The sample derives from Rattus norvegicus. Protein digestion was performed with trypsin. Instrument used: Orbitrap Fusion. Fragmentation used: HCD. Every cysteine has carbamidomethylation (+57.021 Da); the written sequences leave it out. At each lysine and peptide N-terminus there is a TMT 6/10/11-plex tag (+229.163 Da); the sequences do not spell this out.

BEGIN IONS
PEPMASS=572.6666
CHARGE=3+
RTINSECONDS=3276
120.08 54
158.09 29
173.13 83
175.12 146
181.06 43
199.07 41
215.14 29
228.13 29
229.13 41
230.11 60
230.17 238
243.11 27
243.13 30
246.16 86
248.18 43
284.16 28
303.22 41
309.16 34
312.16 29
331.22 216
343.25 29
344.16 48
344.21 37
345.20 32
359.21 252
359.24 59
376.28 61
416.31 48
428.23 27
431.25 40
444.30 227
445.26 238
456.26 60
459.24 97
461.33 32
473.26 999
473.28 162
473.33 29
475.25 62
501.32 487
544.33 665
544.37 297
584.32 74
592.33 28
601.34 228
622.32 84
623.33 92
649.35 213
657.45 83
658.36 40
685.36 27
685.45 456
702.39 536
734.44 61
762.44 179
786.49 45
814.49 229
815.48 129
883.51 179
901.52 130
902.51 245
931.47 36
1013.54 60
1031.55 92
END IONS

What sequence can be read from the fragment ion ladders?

Converting the precursor at m/z 572.6666 (3+) to neutral mass gives 1714.978 Da.

y series | from C-terminus | start H2O + H+ (19.018):
y1 175.12: +156.10 = R
y2 246.16: +71.04 = A
y3 359.24: +113.08 = L/I
y4 473.28: +114.04 = N
y5 601.34: +128.06 = Q
y6 702.39: +101.05 = T
y7 815.48: +113.09 = L/I
y8 902.51: +87.03 = S
y9 1031.55: +129.04 = E
From the last y ion to the whole peptide (MH+): 684.44 = residues not identified by this step

The b ladder begins at 1.007 (a proton) and is read from the N-terminus:
b1 331.22: +330.21 = T with the terminal +229.16
b2 444.30: +113.08 = L/I
b3 501.32: +57.02 = G
b5 685.45: +184.13 = possibly A + L/I (order not shown)
b6 814.49: +129.04 = E
b7 901.52: +87.03 = S

From these steps alone: TLG<184.13>ESLTQNLAR. Leu and Ile weigh the same, so both are written L.

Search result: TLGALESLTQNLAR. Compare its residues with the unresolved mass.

184.13: AL, 184.121 by calculation
Whole peptide: calculated 1714.978 Da, measured 1714.978.

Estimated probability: 99%
Identified fragments: 702.39 [y6], 501.32 [b3], 685.45 [b5], 902.51 [y8], 230.17 [tag ion], 814.49 [b6], 601.34 [y5], 444.30 [b2], 331.22 [b1], 883.51 [b7-H2O], 473.28 [y4], 175.12 [y1], 901.52 [b7], 815.48 [y7], 1031.55 [y9], 246.16 [y2], 657.45 [a5], 584.32 [y5-NH3], 1013.54 [y9-H2O], 230.11 [int TQ], 456.26 [y4-NH3], 359.24 [y3], 416.31 [a2], 344.16 [int TQN], 786.49 [a6], 303.22 [a1], 229.13 [y2-NH3], 243.13 [int LE], 158.09 [y1-NH3], 473.33 [a3], 228.13 [int NL], 215.14 [int LT], 685.36 [y6-NH3], 243.11 [int QN]